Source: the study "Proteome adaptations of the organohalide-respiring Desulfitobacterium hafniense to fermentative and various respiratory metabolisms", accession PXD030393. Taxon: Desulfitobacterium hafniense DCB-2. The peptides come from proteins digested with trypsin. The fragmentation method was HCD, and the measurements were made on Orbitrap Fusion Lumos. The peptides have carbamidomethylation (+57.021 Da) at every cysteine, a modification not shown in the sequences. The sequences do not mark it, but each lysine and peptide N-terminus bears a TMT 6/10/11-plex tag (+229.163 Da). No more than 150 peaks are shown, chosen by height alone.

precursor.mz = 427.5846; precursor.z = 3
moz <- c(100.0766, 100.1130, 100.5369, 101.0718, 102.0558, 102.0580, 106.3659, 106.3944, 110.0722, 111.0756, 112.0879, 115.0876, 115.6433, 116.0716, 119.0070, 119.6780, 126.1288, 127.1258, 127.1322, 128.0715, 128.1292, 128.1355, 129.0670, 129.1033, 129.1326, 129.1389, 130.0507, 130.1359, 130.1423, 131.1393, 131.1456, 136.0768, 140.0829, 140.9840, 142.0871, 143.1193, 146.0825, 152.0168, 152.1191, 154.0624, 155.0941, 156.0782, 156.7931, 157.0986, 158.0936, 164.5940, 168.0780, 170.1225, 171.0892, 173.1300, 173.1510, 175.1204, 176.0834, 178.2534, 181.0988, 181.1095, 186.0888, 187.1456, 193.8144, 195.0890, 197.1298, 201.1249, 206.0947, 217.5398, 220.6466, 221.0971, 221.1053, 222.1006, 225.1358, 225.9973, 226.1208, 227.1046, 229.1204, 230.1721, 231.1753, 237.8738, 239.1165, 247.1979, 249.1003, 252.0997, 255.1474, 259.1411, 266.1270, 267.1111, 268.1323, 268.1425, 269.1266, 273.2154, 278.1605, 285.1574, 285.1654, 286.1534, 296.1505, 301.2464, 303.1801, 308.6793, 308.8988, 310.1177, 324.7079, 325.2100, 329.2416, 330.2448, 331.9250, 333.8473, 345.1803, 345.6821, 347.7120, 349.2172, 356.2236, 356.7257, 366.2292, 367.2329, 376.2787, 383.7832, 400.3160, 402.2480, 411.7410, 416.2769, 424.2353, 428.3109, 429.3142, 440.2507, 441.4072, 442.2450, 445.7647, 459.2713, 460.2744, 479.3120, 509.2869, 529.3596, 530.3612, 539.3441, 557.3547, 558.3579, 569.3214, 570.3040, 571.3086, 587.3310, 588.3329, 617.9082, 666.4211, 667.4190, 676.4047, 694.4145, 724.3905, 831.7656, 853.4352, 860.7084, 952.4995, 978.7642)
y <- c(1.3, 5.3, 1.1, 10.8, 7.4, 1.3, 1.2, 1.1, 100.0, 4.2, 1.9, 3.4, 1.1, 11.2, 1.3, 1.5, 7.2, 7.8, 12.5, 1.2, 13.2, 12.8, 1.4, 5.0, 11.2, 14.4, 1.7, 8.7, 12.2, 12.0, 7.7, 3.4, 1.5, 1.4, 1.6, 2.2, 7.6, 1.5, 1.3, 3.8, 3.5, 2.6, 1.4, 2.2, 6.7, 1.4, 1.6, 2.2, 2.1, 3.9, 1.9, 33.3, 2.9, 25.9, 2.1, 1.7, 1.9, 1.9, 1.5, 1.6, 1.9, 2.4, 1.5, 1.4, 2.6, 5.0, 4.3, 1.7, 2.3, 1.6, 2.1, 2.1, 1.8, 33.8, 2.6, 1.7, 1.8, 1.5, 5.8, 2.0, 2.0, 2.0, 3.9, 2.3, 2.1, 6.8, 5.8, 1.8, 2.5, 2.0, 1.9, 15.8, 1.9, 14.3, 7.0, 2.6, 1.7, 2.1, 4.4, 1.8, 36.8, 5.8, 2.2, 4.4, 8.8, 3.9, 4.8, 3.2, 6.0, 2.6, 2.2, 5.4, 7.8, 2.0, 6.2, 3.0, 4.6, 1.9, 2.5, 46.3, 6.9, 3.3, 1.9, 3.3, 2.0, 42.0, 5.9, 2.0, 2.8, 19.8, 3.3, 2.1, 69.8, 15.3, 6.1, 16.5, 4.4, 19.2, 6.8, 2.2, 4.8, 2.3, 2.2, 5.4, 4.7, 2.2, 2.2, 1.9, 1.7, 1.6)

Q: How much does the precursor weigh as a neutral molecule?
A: A neutral mass of 1279.732 Da follows from (m/z − 1.00728) × 3.

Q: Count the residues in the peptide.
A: The peptide has 9 residues.

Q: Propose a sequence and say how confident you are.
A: VVEHQGVQR (high)

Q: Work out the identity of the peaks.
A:
- immonium Q, 101.0718
- immonium E, 102.0558
- immonium H, 110.0722
- immonium H M+1, 111.0756
- immonium R-NH3, 112.0879
- reporter ion, 126.1288
- reporter ion, 127.1258
- reporter ion, 127.1322
- reporter ion, 128.1292
- reporter ion, 128.1355
- int GV-CO, 129.1033
- reporter ion, 129.1326
- reporter ion, 129.1389
- reporter ion, 130.1359
- reporter ion, 130.1423
- reporter ion, 131.1393
- reporter ion, 131.1456
- int GV, 157.0986
- y1-NH3, 158.0936
- y1, 175.1204
- int QG, 186.0888
- int VE-CO, 201.1249
- int VE, 229.1204
- intact tag, 230.1721
- intact tag M+1, 231.1753
- int EH-CO, 239.1165
- int EH-H2O, 249.1003
- int HQ, 266.1270
- int EH, 267.1111
- int QGV, 285.1574
- y2-NH3, 286.1534
- a1, 301.2464
- y2, 303.1801
- b1, 329.2416
- b1 M+1, 330.2448
- b4^2+, 347.7120
- a2, 400.3160
- y3, 402.2480
- b5^2+, 411.7410
- b6^2+, 440.2507
- y4-NH3, 442.2450
- y4, 459.2713
- y4 M+1, 460.2744
- a3, 529.3596
- a3 M+1, 530.3612
- b3-H2O, 539.3441
- b3, 557.3547
- b3 M+1, 558.3579
- y5-NH3, 570.3040
- y5-NH3 M+1, 571.3086
- y5, 587.3310
- y5 M+1, 588.3329
- a4, 666.4211
- a4 M+1, 667.4190
- b4-H2O, 676.4047
- b4, 694.4145
- y6, 724.3905
- y7, 853.4352
- y8, 952.4995

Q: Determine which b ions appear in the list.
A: b1, b3, b4, b5 and b6.

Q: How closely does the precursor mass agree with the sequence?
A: By calculation the m/z is 427.5806, which means an error of +9.4 ppm.

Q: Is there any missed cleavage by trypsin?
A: Missed cleavages: none.

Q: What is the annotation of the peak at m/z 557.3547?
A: Peak at m/z 557.3547, assigned b3: the first 3 residues (VVE), charge 1+.